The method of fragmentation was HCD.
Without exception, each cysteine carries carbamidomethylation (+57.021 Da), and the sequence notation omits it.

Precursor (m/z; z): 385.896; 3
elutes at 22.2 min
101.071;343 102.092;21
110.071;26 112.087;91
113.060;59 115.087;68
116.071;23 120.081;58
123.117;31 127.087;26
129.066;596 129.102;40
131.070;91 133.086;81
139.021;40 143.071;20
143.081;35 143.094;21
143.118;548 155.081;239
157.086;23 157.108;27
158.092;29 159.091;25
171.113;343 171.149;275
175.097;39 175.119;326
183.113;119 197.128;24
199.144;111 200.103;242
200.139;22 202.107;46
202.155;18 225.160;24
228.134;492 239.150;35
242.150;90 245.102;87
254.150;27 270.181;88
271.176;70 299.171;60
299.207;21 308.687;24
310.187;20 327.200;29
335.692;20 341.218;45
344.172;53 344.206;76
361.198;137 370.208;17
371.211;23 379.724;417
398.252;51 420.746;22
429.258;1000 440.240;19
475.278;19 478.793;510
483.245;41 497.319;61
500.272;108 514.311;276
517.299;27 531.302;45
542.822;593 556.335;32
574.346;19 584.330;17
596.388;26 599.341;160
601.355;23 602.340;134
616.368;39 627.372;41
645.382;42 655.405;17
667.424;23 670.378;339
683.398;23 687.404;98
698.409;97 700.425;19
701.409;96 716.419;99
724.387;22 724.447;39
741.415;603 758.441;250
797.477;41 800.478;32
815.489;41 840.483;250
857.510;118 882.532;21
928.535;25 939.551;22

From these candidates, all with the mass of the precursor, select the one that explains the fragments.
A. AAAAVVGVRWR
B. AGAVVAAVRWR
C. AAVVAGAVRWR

B, that is, AGAVVAAVRWR.

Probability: 0.99
Ion assignments:
mz,ion
175.119,y1
361.198,y2
517.299,y3
616.368,y4
308.687,y4(2+)
687.404,y5
344.206,y5(2+)
758.441,y6
379.724,y6(2+)
857.510,y7
429.258,y7(2+)
478.793,y8(2+)
514.311,y9(2+)
542.822,y10(2+)
129.066,b2
200.103,b3
299.171,b4
157.108,y1-H2O
158.092,y1-NH3
344.172,y2-NH3
500.272,y3-NH3
599.341,y4-NH3
670.378,y5-NH3
335.692,y5-NH3(2+)
741.415,y6-NH3
371.211,y6-NH3(2+)
840.483,y7-NH3
420.746,y7-NH3(2+)
939.551,y8-NH3
101.071,a2
271.176,a4
115.087,internal AA-CO
143.081,internal AA
143.118,internal AV-CO
171.113,internal AV
171.149,internal VV-CO
199.144,internal VV
228.134,internal GAV
242.150,internal VAA
270.181,internal AVV
327.200,internal GAVV
341.218,internal AVVA
398.252,internal AAVR
112.087,imm R-NH3
159.091,imm W